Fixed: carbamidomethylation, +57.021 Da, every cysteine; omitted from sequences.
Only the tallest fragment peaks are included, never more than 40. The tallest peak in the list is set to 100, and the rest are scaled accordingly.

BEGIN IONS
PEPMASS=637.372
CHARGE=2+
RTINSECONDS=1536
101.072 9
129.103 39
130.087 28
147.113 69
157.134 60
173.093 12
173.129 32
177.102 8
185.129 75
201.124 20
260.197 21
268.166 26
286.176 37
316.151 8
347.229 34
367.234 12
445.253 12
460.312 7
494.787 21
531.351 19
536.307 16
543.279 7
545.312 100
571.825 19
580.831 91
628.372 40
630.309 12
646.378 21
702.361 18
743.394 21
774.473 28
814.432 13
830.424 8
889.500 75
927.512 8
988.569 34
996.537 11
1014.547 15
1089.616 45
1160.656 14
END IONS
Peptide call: IATVDKDAISIK - near certain
Modifications: none
Theoretical neutral mass: 1272.7289 Da
Intensity explained: 95%
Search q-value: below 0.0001
Measured neutral mass: 1272.729 Da
Order taken from the database: none
Ions assigned:
* 129.10 = y1-18
* 130.09 = y1-17
* 147.11 = y1
* 157.13 = a2
* 173.09 = int. AT
* 173.13 = int. TV-28
* 185.13 = b2
* 201.12 = int. TV
* 260.20 = y2
* 268.17 = b3-18
* 286.18 = b3
* 316.15 = int. TVD
* 347.23 = y3
* 367.23 = b4-18
* 445.25 = y8^2
* 460.31 = y4
* 494.79 = y9^2
* 531.35 = y5
* 536.31 = y10-18^2
* 545.31 = y10^2
* 571.83 = y11-18^2
* 580.83 = y11^2
* 628.37 = b6
* 646.38 = y6
* 743.39 = b7
* 774.47 = y7
* 814.43 = b8
* 889.50 = y8
* 927.51 = b9
* 988.57 = y9
* 996.54 = b10-18
* 1014.55 = b10
* 1089.62 = y10
* 1160.66 = y11

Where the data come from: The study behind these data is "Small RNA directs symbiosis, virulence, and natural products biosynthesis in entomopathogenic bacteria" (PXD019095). The sample originates from Photorhabdus laumondii. Digestion was done with trypsin. What were the spectra measured on? Q Exactive.